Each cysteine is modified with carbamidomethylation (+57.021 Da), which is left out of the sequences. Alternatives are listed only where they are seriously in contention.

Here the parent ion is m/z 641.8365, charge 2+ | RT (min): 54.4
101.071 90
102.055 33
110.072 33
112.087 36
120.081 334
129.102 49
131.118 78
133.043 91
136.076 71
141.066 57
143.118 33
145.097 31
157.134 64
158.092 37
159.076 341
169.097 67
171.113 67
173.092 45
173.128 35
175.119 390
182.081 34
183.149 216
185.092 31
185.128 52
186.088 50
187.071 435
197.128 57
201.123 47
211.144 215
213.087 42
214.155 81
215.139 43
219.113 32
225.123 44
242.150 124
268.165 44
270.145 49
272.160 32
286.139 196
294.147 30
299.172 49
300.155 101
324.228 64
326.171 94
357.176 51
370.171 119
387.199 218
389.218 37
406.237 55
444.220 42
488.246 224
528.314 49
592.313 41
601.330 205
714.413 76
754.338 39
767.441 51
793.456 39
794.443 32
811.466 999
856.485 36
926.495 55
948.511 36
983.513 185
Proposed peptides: {"DALGDPLLTPDR": "99%"}
PTMs: none
Calculated mass: 1281.6565 Da
Precursor mass error: +1.5 ppm
Share of listed intensity explained: 73%
Bond coverage: 9 of 11
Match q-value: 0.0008
Cleavage: one end was not made by the enzyme
Peak identities: 112.087 = imm R-NH3, 143.118 = int(LG-CO), 157.134 = int(AL-CO), 158.092 = y_1-NH3, 159.076 = a_2, 171.113 = int(LG), 175.119 = y_1, 183.149 = int(PL-CO), 185.092 = int(DP-CO), 185.128 = int(AL), 187.071 = b_2, 197.128 = int(LT-H2O), 211.144 = int(PL), 213.087 = int(DP), 215.139 = int(LT), 242.150 = int(ALG), 272.160 = a_3, 286.139 = int(LGD), 300.155 = b_3, 324.228 = int(PLL), 326.171 = int(DPL), 357.176 = b_4, 370.171 = y_3-NH3, 387.199 = y_3, 406.237 = y_7^2, 488.246 = y_4, 601.330 = y_5, 714.413 = y_6, 793.456 = y_7-H2O, 794.443 = y_7-NH3, 811.466 = y_7, 926.495 = y_8, 983.513 = y_9

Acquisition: Material from Synechococcus elongatus PCC 7942 = FACHB-805 was analysed. Recorded for this sample: strain: PCC 7942; material: isolated thylakoid membranes; genotype: wild type; medium: BG11; treatment: growth light (40 µmol photons m-2 s-1); time: 14 days. Enzymatic digestion was performed using trypsin. The instrument in this experiment was Q Exactive.